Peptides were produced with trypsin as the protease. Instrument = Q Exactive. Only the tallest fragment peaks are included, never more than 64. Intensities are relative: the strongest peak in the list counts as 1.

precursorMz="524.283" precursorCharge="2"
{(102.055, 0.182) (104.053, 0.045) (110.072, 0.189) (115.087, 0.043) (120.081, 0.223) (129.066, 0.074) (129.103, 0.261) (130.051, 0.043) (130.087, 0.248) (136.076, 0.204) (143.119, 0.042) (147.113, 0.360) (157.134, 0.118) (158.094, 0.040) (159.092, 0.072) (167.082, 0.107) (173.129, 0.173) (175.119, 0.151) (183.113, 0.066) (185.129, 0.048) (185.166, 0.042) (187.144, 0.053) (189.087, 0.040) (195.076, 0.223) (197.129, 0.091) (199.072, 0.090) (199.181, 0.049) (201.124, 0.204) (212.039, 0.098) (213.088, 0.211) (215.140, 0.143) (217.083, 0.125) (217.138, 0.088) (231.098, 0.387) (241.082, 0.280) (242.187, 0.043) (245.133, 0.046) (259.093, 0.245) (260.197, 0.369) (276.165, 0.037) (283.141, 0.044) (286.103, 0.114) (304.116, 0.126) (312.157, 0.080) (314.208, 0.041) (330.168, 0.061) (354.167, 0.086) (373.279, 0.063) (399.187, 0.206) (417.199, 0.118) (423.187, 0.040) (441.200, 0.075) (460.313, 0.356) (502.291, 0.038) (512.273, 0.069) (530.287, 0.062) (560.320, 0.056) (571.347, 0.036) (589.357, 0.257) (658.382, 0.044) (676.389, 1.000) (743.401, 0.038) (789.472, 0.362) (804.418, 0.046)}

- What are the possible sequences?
  EELSESLLK - firm, 99%

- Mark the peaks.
  147.113: y1
260.197: y2
373.279: y3
460.313: y4
589.357: y5
676.389: y6
789.472: y7
259.093: b2
129.103: y1-H2O
130.087: y1-NH3
242.187: y2-H2O
571.347: y5-H2O
658.382: y6-H2O
241.082: b2-H2O
354.167: b3-H2O
441.200: b4-H2O
102.055: a1
231.098: a2
173.129: int. LS-CO
183.113: int. LS-H2O
189.087: int. SE-CO
199.072: int. SE-H2O
201.124: int. LS
217.083: int. SE
286.103: int. SES-H2O
304.116: int. SES
312.157: int. ELS-H2O
314.208: int. SLL
330.168: int. ELS
417.199: int. LSES

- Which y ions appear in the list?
  y1, y2, y3, y4, y5, y6 and y7.

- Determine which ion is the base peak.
  Ion y6 is the peak at m/z 676.389: the last 6 residues (SESLLK), charge 1+.

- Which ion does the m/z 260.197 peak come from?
  The m/z 260.197 peak is y2, meaning the last 2 residues (LK), charge 1+.